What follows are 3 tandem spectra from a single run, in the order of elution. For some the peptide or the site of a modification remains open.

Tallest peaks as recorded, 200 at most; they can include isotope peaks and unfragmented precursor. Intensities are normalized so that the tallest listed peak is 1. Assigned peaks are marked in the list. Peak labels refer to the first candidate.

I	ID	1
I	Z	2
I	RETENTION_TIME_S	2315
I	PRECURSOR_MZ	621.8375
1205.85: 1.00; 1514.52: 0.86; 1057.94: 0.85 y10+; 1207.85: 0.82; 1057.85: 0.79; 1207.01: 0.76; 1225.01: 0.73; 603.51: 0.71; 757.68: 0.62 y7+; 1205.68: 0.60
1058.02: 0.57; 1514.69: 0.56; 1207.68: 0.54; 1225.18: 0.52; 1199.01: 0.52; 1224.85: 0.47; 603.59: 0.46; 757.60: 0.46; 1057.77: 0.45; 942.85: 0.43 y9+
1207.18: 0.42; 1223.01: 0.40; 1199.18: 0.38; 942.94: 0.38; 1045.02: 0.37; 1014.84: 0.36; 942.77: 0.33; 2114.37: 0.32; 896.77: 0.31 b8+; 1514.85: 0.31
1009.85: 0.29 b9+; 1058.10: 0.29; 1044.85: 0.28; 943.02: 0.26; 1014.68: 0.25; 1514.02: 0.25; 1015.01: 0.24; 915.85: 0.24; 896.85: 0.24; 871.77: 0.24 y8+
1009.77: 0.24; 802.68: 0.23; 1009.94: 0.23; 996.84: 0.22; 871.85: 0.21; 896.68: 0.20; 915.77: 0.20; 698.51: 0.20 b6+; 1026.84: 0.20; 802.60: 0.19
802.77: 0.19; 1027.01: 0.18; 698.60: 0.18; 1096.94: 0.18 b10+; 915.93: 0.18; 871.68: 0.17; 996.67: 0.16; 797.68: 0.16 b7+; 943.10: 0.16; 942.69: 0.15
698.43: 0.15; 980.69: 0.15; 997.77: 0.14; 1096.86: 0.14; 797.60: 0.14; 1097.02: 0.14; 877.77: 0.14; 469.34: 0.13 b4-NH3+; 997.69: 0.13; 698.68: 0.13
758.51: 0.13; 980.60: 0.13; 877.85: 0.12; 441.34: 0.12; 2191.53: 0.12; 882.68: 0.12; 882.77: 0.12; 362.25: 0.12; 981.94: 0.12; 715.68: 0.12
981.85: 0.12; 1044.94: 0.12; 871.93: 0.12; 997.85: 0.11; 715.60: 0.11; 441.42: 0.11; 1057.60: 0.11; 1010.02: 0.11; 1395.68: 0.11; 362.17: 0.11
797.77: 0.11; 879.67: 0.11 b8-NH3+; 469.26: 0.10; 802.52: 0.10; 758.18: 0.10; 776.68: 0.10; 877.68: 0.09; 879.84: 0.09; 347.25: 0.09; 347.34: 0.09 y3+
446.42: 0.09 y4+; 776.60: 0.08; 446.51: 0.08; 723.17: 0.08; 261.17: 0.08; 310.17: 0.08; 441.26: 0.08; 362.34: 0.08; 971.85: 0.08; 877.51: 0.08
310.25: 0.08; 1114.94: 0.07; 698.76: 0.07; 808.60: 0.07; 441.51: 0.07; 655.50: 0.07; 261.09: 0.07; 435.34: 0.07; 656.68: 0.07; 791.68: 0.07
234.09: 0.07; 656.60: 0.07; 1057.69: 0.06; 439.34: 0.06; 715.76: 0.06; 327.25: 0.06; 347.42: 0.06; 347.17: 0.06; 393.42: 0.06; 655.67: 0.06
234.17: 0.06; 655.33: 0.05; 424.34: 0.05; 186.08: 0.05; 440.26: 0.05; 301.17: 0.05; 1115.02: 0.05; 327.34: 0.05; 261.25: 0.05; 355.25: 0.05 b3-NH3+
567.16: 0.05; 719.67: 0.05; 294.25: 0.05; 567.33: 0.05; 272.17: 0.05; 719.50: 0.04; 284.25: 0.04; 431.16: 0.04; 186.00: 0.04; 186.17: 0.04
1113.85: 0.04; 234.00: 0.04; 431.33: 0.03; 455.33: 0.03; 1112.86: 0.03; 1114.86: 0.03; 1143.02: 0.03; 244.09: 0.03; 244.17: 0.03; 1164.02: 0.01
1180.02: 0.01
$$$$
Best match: K(+57.02)DANPDVVLSK, probability 20%; or KD(+57.02)ANPDVVLSK, probability 10%; or (+57.02)-KDANPDVVLSK, probability 10%

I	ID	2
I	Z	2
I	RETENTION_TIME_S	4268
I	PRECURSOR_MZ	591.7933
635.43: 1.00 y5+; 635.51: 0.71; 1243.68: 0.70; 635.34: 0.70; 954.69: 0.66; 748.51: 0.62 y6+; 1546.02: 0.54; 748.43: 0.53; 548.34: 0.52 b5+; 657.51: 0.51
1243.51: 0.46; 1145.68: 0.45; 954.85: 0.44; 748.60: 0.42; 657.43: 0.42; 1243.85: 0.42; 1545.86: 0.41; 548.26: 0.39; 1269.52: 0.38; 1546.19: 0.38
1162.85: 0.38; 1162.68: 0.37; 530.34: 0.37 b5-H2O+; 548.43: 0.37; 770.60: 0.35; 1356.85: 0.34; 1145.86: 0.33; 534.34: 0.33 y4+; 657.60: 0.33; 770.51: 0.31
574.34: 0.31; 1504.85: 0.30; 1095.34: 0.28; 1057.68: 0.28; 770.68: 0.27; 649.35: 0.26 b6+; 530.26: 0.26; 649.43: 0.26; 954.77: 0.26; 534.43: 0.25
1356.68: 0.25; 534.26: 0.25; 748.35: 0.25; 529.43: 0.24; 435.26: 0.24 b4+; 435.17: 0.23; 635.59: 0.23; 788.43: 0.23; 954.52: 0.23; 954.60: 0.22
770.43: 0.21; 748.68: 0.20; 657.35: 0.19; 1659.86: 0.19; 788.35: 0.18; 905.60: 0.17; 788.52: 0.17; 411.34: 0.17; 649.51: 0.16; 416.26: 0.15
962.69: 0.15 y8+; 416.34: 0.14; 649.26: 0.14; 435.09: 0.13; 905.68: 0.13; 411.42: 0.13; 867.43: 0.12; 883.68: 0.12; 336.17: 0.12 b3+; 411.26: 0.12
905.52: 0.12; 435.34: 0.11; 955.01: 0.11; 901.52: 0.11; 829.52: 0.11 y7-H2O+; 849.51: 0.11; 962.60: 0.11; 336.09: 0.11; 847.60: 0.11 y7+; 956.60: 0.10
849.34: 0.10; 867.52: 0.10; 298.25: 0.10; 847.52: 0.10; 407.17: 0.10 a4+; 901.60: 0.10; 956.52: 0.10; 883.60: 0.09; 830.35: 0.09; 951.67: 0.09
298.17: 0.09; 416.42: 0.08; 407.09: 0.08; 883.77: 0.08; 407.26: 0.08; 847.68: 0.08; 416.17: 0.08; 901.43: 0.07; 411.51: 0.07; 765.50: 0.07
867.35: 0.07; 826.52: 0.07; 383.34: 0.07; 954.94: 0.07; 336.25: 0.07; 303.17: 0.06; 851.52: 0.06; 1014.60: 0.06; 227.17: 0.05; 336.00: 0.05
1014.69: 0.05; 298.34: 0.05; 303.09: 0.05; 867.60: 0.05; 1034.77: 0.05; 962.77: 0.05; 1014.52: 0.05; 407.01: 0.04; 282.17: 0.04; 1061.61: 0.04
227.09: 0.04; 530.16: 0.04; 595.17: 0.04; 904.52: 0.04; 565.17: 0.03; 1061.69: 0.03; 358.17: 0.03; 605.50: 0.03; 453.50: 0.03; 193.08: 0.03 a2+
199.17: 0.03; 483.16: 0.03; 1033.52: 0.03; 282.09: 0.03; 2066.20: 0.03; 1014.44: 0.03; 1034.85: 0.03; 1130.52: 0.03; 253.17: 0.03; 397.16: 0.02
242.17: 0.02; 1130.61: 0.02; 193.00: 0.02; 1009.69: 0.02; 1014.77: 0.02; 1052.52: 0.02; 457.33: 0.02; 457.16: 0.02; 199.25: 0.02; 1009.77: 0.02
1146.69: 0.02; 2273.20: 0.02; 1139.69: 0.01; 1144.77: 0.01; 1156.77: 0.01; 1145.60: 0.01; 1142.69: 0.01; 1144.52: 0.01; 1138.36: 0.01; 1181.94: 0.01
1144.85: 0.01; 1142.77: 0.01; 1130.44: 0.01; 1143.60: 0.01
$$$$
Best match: GYDVITPFDR, probability 85%

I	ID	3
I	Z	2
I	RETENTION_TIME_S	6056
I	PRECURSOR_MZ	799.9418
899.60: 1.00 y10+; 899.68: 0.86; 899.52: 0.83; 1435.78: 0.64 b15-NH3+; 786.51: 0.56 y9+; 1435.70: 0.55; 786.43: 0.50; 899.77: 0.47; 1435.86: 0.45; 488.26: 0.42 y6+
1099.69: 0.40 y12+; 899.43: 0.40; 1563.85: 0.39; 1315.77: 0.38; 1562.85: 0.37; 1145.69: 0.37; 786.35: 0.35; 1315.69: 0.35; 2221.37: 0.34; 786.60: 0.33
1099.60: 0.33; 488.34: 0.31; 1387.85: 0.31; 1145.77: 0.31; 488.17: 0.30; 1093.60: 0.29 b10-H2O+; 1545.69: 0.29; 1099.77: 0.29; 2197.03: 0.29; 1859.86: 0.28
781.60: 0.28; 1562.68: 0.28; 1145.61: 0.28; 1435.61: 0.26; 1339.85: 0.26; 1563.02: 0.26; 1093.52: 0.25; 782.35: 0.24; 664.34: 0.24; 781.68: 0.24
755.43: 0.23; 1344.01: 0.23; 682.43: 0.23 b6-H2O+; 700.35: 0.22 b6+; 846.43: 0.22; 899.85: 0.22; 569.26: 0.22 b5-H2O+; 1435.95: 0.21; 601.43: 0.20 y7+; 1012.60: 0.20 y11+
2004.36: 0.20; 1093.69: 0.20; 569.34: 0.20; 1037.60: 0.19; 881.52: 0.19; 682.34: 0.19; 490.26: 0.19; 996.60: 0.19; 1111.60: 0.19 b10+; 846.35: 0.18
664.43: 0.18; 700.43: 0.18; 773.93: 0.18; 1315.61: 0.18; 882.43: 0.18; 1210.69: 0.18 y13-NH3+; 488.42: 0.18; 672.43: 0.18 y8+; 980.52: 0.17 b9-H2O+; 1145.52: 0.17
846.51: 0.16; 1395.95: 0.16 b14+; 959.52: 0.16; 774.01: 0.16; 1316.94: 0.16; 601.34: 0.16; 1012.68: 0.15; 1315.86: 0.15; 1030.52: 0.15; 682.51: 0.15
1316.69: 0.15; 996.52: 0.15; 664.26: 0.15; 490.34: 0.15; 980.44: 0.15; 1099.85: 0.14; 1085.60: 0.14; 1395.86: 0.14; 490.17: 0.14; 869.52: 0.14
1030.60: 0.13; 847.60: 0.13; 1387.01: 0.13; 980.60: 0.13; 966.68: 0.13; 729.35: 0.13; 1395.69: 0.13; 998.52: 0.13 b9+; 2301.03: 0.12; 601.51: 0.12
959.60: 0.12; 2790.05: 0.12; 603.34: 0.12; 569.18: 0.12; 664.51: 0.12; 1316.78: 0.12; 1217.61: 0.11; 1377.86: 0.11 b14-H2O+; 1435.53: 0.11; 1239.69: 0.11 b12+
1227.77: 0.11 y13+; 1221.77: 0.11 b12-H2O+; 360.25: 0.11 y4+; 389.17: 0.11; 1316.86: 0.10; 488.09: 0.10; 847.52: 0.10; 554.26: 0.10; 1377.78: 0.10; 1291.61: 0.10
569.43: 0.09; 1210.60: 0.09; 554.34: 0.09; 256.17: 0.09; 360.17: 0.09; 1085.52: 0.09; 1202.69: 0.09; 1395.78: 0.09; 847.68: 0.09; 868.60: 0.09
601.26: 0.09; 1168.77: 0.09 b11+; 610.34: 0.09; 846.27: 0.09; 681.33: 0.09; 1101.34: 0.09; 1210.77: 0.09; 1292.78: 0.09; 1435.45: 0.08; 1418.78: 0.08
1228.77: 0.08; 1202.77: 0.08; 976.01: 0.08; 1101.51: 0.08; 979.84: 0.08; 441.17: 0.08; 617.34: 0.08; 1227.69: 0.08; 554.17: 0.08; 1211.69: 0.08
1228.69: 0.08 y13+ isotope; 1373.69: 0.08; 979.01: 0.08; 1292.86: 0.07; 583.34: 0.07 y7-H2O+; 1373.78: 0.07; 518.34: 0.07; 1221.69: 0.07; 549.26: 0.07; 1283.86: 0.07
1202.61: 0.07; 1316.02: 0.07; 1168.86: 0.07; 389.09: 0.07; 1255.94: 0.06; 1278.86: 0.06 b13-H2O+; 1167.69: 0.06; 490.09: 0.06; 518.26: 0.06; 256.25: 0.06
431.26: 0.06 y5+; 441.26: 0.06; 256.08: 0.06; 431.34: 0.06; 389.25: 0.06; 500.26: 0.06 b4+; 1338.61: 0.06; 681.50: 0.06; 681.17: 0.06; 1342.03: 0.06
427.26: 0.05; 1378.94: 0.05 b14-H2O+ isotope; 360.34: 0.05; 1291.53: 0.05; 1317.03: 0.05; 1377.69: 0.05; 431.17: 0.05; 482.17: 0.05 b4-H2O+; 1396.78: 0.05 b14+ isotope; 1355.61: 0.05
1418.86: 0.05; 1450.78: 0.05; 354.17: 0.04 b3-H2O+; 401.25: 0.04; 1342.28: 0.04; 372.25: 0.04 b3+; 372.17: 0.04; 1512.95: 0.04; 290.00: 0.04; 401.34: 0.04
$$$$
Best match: EEIQSIINAIGAGVGK, probability 99%

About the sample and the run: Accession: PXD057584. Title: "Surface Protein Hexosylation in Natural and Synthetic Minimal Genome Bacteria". Species in the dataset: Mycoplasmoides genitalium G37 and Mycoplasma mycoides subsp. capri str. GM12. Stationary-phase cells grown in SP4 with maltose, PBS-washed, osmotically lysed, membranes pelleted at 36,000 x g; Rapigest, reduction/alkylation, trypsin/Lys-C digest, C18 cleanup; nanoLC C18 on Orbitrap Velos Pro, top-18 CID DDA. Experimental condition: strain: JCVI-Syn3A; material: membrane-enriched cell fraction; genotype: synthetic minimal genome; medium: SP4 medium with 3 mg/mL maltose; time: stationary phase; extract: trypsin/Lys-C digest, C18 cleanup. The protease used was trypsin. The instrument used was LTQ Orbitrap Velos Pro. Fragments were measured at unit resolution, so match them within 0.5 m/z.